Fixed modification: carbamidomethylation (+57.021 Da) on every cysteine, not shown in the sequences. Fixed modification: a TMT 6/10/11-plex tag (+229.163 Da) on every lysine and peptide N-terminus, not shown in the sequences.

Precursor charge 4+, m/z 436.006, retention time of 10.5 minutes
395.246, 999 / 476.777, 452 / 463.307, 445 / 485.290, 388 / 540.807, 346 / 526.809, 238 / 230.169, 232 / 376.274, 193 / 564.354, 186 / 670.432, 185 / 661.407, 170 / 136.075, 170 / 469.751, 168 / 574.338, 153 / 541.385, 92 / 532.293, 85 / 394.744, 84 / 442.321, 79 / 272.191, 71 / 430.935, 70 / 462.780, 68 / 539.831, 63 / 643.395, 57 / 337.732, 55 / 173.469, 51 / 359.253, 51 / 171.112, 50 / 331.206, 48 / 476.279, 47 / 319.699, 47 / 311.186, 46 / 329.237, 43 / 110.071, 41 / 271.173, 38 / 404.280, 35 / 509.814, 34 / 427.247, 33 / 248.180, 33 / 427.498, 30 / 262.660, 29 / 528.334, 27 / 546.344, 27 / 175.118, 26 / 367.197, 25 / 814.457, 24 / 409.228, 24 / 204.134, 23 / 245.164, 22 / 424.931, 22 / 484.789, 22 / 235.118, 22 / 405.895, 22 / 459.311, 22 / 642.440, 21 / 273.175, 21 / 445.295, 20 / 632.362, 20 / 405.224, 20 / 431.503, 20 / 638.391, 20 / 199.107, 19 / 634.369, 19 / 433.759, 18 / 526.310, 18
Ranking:
  SKDYQPTSK (almost certain, 99%)
Mods: only the fixed ones; Share of listed intensity explained: 57%; Backbone bonds with an ion: 7 of 8; Order not fixed by the main ion series: S1-K2
Explained peaks:
ion	m/z
immonium Y	136.075
int PT-CO	171.112
int PT	199.107
tag ion	230.169
y4++	331.206
b2++	337.732
y1	376.274
b3++	395.246
prec-H2O++++	431.503
y2-H2O	445.295
y2	463.307
b4++	476.777
b5-NH3++	532.293
b5++	540.807
y3-H2O	546.344
y3	564.354
y4-H2O	643.395
y4	661.407

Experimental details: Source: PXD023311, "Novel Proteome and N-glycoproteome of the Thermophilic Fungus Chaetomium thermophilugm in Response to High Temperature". Sample: Thermochaetoides thermophila. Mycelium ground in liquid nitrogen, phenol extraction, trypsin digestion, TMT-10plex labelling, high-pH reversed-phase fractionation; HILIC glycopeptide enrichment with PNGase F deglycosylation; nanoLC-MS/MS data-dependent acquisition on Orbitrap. Enzyme used for proteolysis: trypsin. The instrument in this experiment was Q Exactive Plus; ions were fragmented by HCD.